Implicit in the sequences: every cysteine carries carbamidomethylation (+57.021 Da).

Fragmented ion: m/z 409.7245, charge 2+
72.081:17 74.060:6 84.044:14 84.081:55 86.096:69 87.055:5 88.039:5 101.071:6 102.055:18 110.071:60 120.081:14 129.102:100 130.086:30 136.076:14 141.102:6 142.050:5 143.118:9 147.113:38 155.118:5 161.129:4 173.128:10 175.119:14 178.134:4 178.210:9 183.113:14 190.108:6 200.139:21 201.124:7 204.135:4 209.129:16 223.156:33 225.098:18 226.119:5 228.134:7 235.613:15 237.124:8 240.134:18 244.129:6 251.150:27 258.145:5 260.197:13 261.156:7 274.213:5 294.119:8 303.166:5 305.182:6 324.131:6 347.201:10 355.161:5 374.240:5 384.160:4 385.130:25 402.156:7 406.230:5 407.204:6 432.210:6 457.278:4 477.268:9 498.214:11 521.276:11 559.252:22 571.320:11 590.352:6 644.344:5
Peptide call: KN(+0.98)NSNLK - moderate; alternatively KNN(+0.98)SNLK - very weak
Marked peaks for the leading candidate:
84.081,immonium K-17
86.096,immonium L/I
87.055,immonium N
129.102,y1-18
130.086,y1-17
147.113,y1
226.119,b2-18
244.129,b2
260.197,y2
374.240,y3
559.252,b5

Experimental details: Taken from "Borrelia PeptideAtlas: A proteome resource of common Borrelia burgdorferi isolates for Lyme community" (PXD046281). Origin (species): Borreliella burgdorferi. Recorded for this sample: run type: fraction series; strain: B31-5A4; extract: total proteome, high pH reversed-phase fractionation; fraction: fraction 13.